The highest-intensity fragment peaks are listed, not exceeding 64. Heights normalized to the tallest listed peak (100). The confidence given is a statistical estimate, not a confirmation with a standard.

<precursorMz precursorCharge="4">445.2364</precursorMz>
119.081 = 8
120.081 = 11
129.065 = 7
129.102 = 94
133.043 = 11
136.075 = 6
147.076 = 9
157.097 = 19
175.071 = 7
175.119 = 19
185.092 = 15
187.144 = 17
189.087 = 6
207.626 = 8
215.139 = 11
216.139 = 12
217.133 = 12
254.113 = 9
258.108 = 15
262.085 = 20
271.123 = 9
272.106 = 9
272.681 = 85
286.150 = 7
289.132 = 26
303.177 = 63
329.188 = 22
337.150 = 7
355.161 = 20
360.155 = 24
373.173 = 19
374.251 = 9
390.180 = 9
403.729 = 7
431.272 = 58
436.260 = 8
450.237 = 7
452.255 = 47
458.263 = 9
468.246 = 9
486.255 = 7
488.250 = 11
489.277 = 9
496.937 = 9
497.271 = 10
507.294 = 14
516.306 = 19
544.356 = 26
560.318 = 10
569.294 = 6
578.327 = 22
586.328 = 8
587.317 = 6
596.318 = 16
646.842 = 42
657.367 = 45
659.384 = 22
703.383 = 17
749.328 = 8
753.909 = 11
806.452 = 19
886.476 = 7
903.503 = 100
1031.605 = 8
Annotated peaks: {"175.119": "y1 +R", "303.177": "y2 +Q", "431.272": "y3 +K", "216.139": "y3^2+", "544.356": "y4 +L", "272.681": "y4^2+", "659.384": "y5 +D", "806.452": "y6 +F", "403.729": "y6^2+", "903.503": "y7 +P", "452.255": "y7^2+", "1031.605": "y8 +K", "516.306": "y8^2+", "596.318": "y9^2+ +C[Carbamidomethyl]", "646.842": "y10^2+ +T", "703.383": "y11^2+ +L", "753.909": "y12^2+ +T", "185.092": "b2 +PS", "373.173": "b4 +ST", "486.255": "b5 +L", "286.150": "y2-NH3", "207.626": "y3-NH3^2+", "886.476": "y7-NH3", "507.294": "y8-H2O^2+", "587.317": "y9-H2O^2+", "254.113": "b3-H2O", "355.161": "b4-H2O", "468.246": "b5-H2O", "569.294": "b6-H2O", "157.097": "a2", "458.263": "a5", "147.076": "int(SS-CO)", "175.071": "int(SS)", "187.144": "int(TL-CO)", "189.087": "int(ST)", "215.139": "int(TL)", "262.085": "int(TC[Carbamidomethyl])", "289.132": "int(C[Carbamidomethyl]K)", "360.155": "int(PFD)", "390.180": "int(TC[Carbamidomethyl]K)", "488.250": "int(KPFD)", "120.081": "imm F", "133.043": "imm C(cam)"}
Proposed peptide: PSSTLTC[Carbamidomethyl]KPFDLKQR
Conf.: 99%
Mods: carbamidomethylation on C7
Formula: C77H128N22O24S
Precursor error: -1.5 ppm
Explained intensity: 73%
Backbone bonds with an ion: 13 of 14
Observed mass: 1776.916 Da

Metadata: Conditions of this sample: run type: standard. The fragments were produced by HCD. Sample: chemically synthesised peptides.